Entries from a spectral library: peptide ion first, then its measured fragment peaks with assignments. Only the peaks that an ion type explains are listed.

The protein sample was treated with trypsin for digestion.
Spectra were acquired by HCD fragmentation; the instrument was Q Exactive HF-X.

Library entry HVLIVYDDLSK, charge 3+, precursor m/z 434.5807
136.077 1.00 "imm. Y"
463.310 0.62 "b4"
350.223 0.48 "b3"
147.115 0.45 "y1"
740.355 0.44 "y6"
237.138 0.34 "b2"
577.290 0.33 "y5"
332.212 0.31 "b3-H2O"
234.148 0.26 "y2"
129.104 0.26 "y1-H2O"
110.073 0.20 "imm. H"
201.126 0.20 "LS internal"
130.088 0.19 "y1-NH3"
394.130 0.19 "YDD internal"
209.142 0.16 "a2"
462.262 0.16 "y4"
562.378 0.16 "b5"
347.234 0.13 "y3"
279.101 0.07 "YD internal"
229.121 0.06 "DL internal"
216.137 0.06 "y2-H2O"
370.682 0.05 "y6^2"
534.384 0.04 "a5"
839.424 0.04 "y7"
251.104 0.03 "YD-CO internal"
431.179 0.03 "DDLS internal"
173.131 0.02 "LS-CO internal"
213.161 0.02 "VL internal"
Posterior probability: 0.99

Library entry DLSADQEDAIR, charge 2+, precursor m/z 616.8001
201.126 1.00 "a2"
229.121 0.48 "b2"
1004.476 0.13 "y9"
474.274 0.10 "y4"
102.057 0.10 "imm. E"
846.403 0.08 "y7"
175.121 0.07 "y1"
917.440 0.06 "y8"
731.378 0.05 "y6"
603.317 0.04 "y5"
298.142 0.04 "b3-H2O"
359.245 0.03 "y3"
Posterior probability: 0.99

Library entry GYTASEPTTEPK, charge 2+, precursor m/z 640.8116
672.365 1.00 "y6"
193.100 1.00 "a2"
888.442 0.96 "y8"
244.169 0.57 "y2"
959.481 0.51 "y9"
221.095 0.49 "b2"
304.133 0.48 "b3-H2O"
322.143 0.41 "b3"
136.077 0.38 "imm. Y"
1060.527 0.37 "y10"
375.171 0.28 "b4-H2O"
521.762 0.26 "y10-H2O^2"
145.099 0.24 "TA-CO internal"
801.409 0.22 "y7"
173.094 0.22 "TA internal"
129.104 0.21 "y1-H2O"
631.805 0.21 "parent-H2O^2"
429.204 0.16 "EPTT internal"
355.203 0.12 "y3-H2O"
591.249 0.10 "b6-H2O"
147.115 0.09 "y1"
474.264 0.08 "y4"
783.394 0.08 "y7-H2O"
336.685 0.07 "y6^2"
227.106 0.06 "EP internal"
226.157 0.06 "y2-H2O"
462.204 0.06 "b5-H2O"
609.261 0.06 "b6"
393.181 0.05 "b4"
260.127 0.05 "TAS internal"
242.117 0.05 "TAS-H2O internal"
199.110 0.05 "PT internal"
654.354 0.05 "y6-H2O"
Posterior probability: 0.99

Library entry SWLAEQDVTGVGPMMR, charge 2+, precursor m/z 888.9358
274.122 1.00 "b2"
591.282 0.70 "y5"
848.423 0.45 "y8"
387.208 0.43 "b3"
246.127 0.31 "a2"
747.373 0.31 "y7"
1390.666 0.31 "y13"
1190.580 0.28 "y11"
1062.519 0.27 "y10"
1319.624 0.25 "y12"
947.493 0.22 "y9"
244.096 0.21 "QD internal"
343.164 0.19 "QDV internal"
534.260 0.15 "y4"
458.246 0.14 "b4"
175.121 0.13 "y1"
185.131 0.11 "LA internal"
690.353 0.10 "y6"
159.094 0.07 "imm. W"
1503.749 0.07 "y14"
587.287 0.06 "b5"
314.176 0.06 "LAE internal"
1323.627 0.06 "b13-NH3"
569.281 0.05 "b5-H2O"
Posterior probability: 0.99

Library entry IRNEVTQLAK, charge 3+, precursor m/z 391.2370
513.284 1.00 "b4"
560.347 0.53 "y5"
129.104 0.48 "y1-H2O"
201.126 0.43 "y2-NH3"
147.115 0.31 "y1"
230.116 0.26 "TQ internal"
331.239 0.23 "y3"
218.153 0.22 "y2"
485.288 0.19 "a4"
102.057 0.19 "imm. E"
257.146 0.18 "b4^2"
130.088 0.18 "y1-NH3"
442.271 0.15 "y4-NH3"
612.357 0.12 "b5"
343.202 0.12 "TQL internal"
384.239 0.12 "b3"
459.297 0.10 "y4"
253.169 0.08 "b2-NH3"
441.286 0.08 "y4-H2O"
270.197 0.07 "b2"
529.807 0.05 "y9^2"
385.234 0.05 "parent-H2O^3"
400.197 0.05 "RNE internal"
200.141 0.05 "y2-H2O"
357.205 0.04 "b6^2"
542.333 0.04 "y5-H2O"
Posterior probability: 0.99